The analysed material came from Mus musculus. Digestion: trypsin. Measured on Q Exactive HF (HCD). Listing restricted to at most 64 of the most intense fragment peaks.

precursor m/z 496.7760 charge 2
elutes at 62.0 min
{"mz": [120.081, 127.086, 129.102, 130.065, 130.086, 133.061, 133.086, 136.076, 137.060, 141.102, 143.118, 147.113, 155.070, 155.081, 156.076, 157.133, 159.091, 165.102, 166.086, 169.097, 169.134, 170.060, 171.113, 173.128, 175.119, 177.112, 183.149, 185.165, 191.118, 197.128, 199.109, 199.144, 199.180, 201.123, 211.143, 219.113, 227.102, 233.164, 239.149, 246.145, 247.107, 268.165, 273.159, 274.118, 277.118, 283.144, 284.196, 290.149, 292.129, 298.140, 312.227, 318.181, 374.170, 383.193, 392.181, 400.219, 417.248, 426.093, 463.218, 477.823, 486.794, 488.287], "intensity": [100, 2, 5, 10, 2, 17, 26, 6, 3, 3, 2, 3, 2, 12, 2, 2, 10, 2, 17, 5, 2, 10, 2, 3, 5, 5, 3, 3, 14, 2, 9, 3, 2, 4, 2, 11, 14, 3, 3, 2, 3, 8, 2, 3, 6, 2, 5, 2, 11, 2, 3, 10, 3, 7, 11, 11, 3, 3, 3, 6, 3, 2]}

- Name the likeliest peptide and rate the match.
  AFVVLAPEF, 99%

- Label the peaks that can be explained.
  120.081 = imm F, 141.102 = int AP-CO, 166.086 = y1, 169.097 = int AP, 191.118 = a2, 199.109 = int PE-CO, 199.144 = int VV, 219.113 = b2, 227.102 = int PE, 277.118 = y2-H2O, 284.196 = int VLA, 298.140 = int APE, 312.227 = int VVL, 318.181 = b3, 374.170 = y3-H2O, 392.181 = y3, 417.248 = b4, 463.218 = y4